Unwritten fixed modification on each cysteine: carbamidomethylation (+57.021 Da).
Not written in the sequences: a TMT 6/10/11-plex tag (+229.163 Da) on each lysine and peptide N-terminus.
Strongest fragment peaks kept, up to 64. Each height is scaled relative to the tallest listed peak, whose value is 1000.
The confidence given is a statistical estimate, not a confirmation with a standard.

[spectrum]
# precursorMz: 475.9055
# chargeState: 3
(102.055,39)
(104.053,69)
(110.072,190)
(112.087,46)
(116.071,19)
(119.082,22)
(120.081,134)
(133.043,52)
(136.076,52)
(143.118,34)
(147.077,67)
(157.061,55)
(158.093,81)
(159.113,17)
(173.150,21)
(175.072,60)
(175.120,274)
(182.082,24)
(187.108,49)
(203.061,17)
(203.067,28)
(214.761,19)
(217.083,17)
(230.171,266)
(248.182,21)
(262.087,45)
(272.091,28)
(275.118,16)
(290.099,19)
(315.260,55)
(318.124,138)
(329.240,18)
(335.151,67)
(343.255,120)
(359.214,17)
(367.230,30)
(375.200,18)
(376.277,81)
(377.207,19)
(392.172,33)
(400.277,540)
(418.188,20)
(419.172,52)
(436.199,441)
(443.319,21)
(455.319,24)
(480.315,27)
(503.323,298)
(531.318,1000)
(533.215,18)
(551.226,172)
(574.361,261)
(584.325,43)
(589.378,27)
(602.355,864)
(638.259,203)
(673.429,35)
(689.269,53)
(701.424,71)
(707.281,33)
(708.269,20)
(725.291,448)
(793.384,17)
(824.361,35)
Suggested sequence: LGMAVSSDTCR (0.99)
Molecular formula: C54[13C]4H101N16[15N]O20S2 | Theoretical neutral mass: 1424.6955 Da | Mass error: -0.6 ppm | Intensity explained: 85% | Backbone bonds with an ion: 10 of 10 | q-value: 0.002 | Observed mass: 1424.695 Da | Order not fixed by the main ion series: none
Fragment ions:
ion	m/z
M immonium	104.053
R-NH3 immonium	112.087
C(cam) immonium	133.043
int SS-CO	147.077
int SS-H2O	157.061
y1-NH3+	158.093
int VS-CO	159.113
int SS	175.072
y1+	175.120
int VS	187.108
int SD	203.067
int DT	217.083
cleaved tag	230.171
int TC	262.087
int SSD-H2O	272.091
int SSD	290.099
a1+	315.260
y2-NH3+	318.124
y2+	335.151
b1+	343.255
b2+	400.277
y3-H2O+	418.188
y3-NH3+	419.172
y3+	436.199
a3+	503.323
b3+	531.318
y4-H2O+	533.215
y4+	551.226
a4+	574.361
b4+	602.355
y5+	638.259
a5+	673.429
b5+	701.424
y6-H2O+	707.281
y6-NH3+	708.269
y6+	725.291
y7+	824.361

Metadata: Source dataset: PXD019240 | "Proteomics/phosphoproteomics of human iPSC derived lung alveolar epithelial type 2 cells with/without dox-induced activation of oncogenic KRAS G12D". In terms of species, the sample is from Homo sapiens. Conditions of this sample: strain: iPSC line with NKX2-1 GFP and SFTPC tdTomato reporters; material: iPSC-derived alveolar epithelial type 2 cells; genotype: doxycycline-inducible KRAS G12D in AAVS1; extract: whole proteome; tmt mix: doxycycline vs vehicle. Digestion enzyme: trypsin. Mass spectrometer used: Q Exactive HF-X. Fragments with a clear isotope pattern were recalculated as singly charged ions.